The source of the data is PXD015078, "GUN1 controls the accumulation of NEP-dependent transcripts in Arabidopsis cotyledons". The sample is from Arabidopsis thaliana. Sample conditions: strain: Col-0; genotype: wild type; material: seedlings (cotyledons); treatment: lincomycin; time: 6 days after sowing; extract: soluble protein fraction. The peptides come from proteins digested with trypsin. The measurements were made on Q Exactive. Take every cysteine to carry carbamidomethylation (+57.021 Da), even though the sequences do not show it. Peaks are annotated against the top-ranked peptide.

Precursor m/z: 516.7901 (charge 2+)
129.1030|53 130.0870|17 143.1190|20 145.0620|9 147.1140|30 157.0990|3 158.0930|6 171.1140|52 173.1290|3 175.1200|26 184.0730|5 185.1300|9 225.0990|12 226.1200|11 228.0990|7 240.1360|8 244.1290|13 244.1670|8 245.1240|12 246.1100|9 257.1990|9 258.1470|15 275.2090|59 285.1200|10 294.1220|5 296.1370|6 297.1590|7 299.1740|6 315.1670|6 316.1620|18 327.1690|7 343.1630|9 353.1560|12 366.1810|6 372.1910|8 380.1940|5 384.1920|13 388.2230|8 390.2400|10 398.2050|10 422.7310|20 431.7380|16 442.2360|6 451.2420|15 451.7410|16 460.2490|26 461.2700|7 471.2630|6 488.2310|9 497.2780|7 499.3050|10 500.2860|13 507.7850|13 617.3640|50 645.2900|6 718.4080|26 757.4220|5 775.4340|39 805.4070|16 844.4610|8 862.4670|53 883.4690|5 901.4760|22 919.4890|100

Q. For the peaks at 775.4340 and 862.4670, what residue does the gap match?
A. Gap of 87.0330 observed, consistent with residue mass 87.0320 for serine (S).

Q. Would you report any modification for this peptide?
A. No, none to report.

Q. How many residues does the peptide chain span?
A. 11 amino acid residues.

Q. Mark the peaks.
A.
y(1)-H2O 129.1030
y(1)-NH3 130.0870
a(2) 143.1190
internal-GS 145.0620
y(1) 147.1140
internal-VG 157.0990
b(2) 171.1140
internal-SGT-H2O 228.0990
b(3)-H2O 240.1360
internal-DK 244.1290
internal-SGT 246.1100
y(2)-H2O 257.1990
b(3) 258.1470
y(2) 275.2090
b(4)-H2O 297.1590
b(4) 315.1670
internal-VGAD 343.1630
internal-GADK 372.1910
y(8) 2+ 388.2230
y(3) 390.2400
b(5)-H2O 398.2050
y(9)-H2O 2+ 422.7310
y(9) 2+ 431.7380
y(10)-H2O 2+ 451.2420
y(10)-NH3 2+ 451.7410
y(10) 2+ 460.2490
y(4) 461.2700
b(6)-H2O 497.2780
y(5)-H2O 500.2860
p-H2O 2+ 507.7850
y(6) 617.3640
y(7) 718.4080
y(8)-H2O 757.4220
y(8) 775.4340
y(9)-H2O 844.4610
y(9) 862.4670
y(10)-H2O 901.4760
y(10) 919.4890

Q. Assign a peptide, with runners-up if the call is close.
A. LGSGTVGADKK, 99%

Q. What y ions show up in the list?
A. y1, y2, y3, y4, y6, y7, y8, y9 and y10.

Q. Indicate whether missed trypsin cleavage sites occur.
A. Cleavage did not occur after K10; the total is 1.